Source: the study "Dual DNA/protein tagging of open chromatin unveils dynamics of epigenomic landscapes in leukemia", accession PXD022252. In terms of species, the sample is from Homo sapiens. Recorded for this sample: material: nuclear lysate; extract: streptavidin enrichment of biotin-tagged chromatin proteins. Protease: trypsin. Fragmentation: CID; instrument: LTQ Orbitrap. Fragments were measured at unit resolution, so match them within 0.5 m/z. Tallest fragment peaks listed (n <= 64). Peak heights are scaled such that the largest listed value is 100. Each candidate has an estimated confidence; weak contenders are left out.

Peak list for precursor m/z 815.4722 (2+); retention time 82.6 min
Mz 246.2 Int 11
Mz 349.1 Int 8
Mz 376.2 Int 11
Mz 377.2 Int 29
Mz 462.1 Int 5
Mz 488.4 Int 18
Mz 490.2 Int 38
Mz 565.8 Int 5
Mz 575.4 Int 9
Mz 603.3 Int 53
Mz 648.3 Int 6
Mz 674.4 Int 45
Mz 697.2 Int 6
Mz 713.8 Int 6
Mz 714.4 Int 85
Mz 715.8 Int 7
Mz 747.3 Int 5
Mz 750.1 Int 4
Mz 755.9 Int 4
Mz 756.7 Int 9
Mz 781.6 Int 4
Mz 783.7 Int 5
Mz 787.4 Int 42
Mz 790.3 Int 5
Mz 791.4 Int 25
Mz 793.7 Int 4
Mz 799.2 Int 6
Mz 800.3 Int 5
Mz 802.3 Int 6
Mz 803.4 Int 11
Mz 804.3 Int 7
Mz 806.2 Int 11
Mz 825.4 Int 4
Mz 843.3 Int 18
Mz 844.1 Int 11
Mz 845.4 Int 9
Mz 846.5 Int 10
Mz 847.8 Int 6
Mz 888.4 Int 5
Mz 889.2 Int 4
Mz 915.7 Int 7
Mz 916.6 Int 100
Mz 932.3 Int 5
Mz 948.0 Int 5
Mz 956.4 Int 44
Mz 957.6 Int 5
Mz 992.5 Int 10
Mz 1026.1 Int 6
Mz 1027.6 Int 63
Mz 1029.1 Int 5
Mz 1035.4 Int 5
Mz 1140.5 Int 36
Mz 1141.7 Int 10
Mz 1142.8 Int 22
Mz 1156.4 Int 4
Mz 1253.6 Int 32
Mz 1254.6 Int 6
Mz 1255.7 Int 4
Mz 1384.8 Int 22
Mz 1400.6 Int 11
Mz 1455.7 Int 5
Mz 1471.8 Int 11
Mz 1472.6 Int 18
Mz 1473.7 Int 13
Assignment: (tmt)-FLLALEPELEAR
Confidence in the match: 99%
Precursor error: -2.6 ppm | Share of listed intensity explained: 72% | Protein: Dolichyl-diphosphooligosaccharide--protein glycosyltransferase subunit 1 (RPN1, P04843) | Position in protein: 69-80 | Organism: Homo sapiens | Neutral mass: 1628.930 Da | Peptide ends: one end was not made by the enzyme | Stretches of unproven order: P7-E8
Peaks accounted for:
y2 246.2
y4 488.4
y6 714.4
y7 843.3
y8 956.4
y9 1027.6
y10 1140.5
y11 1253.6
b1 377.2
b2 490.2
b3 603.3
b4 674.4
b5 787.4
b6 916.6
b8 1142.8
b9 1255.7
b10 1384.8
b11 1455.7
y7-H2O 825.4
a3 575.4
p-H2O(2+) 806.2
y7 M+1 844.1
y8 M+1 957.6
y10 M+1 1141.7
y11 M+1 1254.6